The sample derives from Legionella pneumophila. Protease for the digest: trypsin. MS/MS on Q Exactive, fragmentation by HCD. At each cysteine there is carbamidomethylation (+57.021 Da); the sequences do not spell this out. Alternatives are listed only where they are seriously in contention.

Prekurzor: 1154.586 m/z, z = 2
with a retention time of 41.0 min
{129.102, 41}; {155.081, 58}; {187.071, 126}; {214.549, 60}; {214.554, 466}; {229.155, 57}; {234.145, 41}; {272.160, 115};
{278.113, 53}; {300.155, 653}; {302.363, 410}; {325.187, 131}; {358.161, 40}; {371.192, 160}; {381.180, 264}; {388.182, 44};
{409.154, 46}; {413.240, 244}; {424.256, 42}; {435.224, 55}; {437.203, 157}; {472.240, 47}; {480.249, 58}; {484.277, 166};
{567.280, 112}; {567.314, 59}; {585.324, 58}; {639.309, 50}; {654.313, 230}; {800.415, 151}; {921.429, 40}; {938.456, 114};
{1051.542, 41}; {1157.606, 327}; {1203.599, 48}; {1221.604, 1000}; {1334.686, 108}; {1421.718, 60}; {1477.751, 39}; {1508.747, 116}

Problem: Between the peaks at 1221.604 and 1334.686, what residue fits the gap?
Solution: Gap of 113.082 observed, consistent with residue mass 113.084 for leucine or isoleucine (L/I).

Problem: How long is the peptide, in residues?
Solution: 22 residues in total.

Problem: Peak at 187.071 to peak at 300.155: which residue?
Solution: The residue matching the gap of 113.084 is leucine or isoleucine (L/I), residue mass 113.084.

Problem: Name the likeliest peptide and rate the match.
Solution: DAIIATNTSSIPLDEISSVM[+15.9949]SK
Certainty: very high

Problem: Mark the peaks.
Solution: [(234.145, "y2"), (381.180, "y3"), (480.249, "y4"), (567.280, "y5"), (654.313, "y6"), (1221.604, "y11"), (1334.686, "y12"), (1421.718, "y13"), (1508.747, "y14"), (187.071, "b2"), (300.155, "b3"), (413.240, "b4"), (484.277, "b5"), (585.324, "b6"), (800.415, "b8"), (129.102, "y1-H2O"), (1157.606, "y11-CH4SO"), (1203.599, "y11-H2O"), (567.314, "b6-H2O"), (272.160, "a3"), (358.161, "internal LDE"), (388.182, "internal ATNT")]

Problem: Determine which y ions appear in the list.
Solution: y2, y3, y4, y5, y6, y11, y12, y13 and y14.

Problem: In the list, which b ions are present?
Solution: b2, b3, b4, b5, b6 and b8.